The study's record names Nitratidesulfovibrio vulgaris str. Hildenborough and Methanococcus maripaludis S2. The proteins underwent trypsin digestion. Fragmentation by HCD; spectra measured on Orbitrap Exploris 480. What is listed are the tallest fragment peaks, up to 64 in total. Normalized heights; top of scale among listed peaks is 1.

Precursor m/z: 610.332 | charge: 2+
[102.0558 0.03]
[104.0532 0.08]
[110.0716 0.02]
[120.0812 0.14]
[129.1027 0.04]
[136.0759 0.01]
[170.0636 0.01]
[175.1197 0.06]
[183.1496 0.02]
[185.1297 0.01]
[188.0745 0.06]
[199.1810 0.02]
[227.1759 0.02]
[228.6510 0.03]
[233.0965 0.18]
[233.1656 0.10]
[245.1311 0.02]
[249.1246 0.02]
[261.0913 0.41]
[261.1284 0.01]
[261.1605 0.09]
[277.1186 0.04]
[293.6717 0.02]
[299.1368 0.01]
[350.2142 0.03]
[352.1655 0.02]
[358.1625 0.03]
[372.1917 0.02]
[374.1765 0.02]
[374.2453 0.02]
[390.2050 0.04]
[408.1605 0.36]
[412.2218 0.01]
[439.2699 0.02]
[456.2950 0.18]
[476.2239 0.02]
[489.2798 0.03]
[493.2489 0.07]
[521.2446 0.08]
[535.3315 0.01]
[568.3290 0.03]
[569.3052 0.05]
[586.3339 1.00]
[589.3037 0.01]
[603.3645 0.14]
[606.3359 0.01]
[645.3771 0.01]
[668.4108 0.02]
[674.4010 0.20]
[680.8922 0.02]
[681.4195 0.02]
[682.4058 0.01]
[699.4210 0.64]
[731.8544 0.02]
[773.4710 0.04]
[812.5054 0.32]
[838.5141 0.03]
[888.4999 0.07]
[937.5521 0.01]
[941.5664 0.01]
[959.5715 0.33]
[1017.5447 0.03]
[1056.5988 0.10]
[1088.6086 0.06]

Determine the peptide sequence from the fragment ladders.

Precursor: m/z 610.332; charge: 2+; neutral mass: 1218.649 Da.

y series | from C-terminus | start H2O + H+ (19.018):
y1 175.1197: +156.1019 = R
y ion 489.2798: +314.1601 = perhaps K + W (order unknown)
y ion 586.3339: +97.0541 = P
y ion 699.4210: +113.0871 = L/I
y ion 812.5054: +113.0844 = L/I
y ion 959.5715: +147.0661 = F
y ion 1088.6086: +129.0371 = E
Mass difference, last y ion to MH+: 131.05 = M

b fragments, read from the N-terminus, starting with one proton (1.007):
b2 261.0913: +260.0840 = perhaps E + M (order unknown)
b3 408.1605: +147.0692 = F
b4 521.2446: +113.0841 = L/I

These steps get as far as MEFLLP(314.1601 Da)R, leaving the gaps open. I and L are not distinguished.

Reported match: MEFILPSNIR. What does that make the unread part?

314.1601 Da is SNI, whose residues add up to 314.159.
The whole peptide comes to 1218.643 Da, against 1218.649 measured.

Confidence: high
Identified fragments: 586.3339 y5, 699.4210 y6, 261.0913 b2, 408.1605 b3, 959.5715 y8, 812.5054 y7, 233.0965 a2, 120.0812 imm. F, 233.1656 internal-FI-CO, 261.1605 internal-FI, 521.2446 b4, 104.0532 imm. M, 493.2489 a4, 1088.6086 y9, 175.1197 y1, 569.3052 y5-NH3, 277.1186 internal-EF, 390.2050 internal-EFI, 489.2798 y4, 102.0558 imm. E, 350.2142 y6²⁺, 293.6717 y5²⁺, 227.1759 internal-IL, 374.2453 internal-FIL, 199.1810 internal-IL-CO, 249.1246 internal-EF-CO, 372.1917 internal-EFI-H2O, 299.1368 internal-PSN, 412.2218 internal-LPSN, 941.5664 y8-H2O
Looks chimeric with: KVGTTVIIEDVAFPIAR/3 at m/z 610.36, with 456.2950 y4, 603.3645 y5, 674.4010 y6, 773.4710 y7, 888.4999 y8, 1017.5447 y9, 1056.5988 b10